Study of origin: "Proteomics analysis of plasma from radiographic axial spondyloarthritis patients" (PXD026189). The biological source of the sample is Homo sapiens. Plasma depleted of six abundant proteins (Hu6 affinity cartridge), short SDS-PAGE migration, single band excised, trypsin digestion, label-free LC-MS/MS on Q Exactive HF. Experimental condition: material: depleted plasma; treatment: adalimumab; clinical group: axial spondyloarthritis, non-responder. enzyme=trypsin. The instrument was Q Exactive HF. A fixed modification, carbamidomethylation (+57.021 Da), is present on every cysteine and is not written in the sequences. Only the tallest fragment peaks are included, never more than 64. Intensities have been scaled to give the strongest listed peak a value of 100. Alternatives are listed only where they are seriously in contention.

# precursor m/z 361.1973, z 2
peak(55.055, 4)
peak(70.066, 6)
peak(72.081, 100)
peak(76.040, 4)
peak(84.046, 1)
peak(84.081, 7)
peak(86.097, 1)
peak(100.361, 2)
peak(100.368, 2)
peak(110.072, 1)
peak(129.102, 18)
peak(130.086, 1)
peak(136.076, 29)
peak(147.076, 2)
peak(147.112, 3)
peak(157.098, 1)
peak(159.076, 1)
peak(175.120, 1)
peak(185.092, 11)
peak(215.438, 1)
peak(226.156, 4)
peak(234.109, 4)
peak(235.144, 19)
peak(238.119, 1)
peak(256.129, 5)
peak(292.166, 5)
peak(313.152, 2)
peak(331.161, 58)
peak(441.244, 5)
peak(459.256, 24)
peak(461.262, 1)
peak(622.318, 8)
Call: VYKPSAG, 99%
Modified residues: none; Elemental formula: C33H52N8O10; Calculated mass: 720.3806 Da; Intensity explained: 89%; Bonds covered: 6 of 6; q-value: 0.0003; Protein's organism: Homo sapiens; Measured neutral mass: 720.380 Da; Specificity: one end was not made by the enzyme
Fragment ions:
peak(55.055, 4) "none"
peak(70.066, 6) "immonium P"
peak(72.081, 100) "immonium V"
peak(76.040, 4) "y1"
peak(84.046, 1) "none"
peak(84.081, 7) "immonium K-NH3"
peak(86.097, 1) "none"
peak(100.361, 2) "none"
peak(100.368, 2) "none"
peak(110.072, 1) "none"
peak(129.102, 18) "none"
peak(130.086, 1) "none"
peak(136.076, 29) "immonium Y"
peak(147.076, 2) "y2"
peak(147.112, 3) "none"
peak(157.098, 1) "internal-PS-CO"
peak(159.076, 1) "internal-SA"
peak(175.120, 1) "none"
peak(185.092, 11) "internal-PS"
peak(215.438, 1) "none"
peak(226.156, 4) "internal-KP"
peak(234.109, 4) "y3"
peak(235.144, 19) "a2"
peak(238.119, 1) "internal-PSA-H2O"
peak(256.129, 5) "internal-PSA"
peak(292.166, 5) "internal-YK"
peak(313.152, 2) "y4-H2O"
peak(331.161, 58) "y4"
peak(441.244, 5) "y5-H2O"
peak(459.256, 24) "y5"
peak(461.262, 1) "none"
peak(622.318, 8) "y6"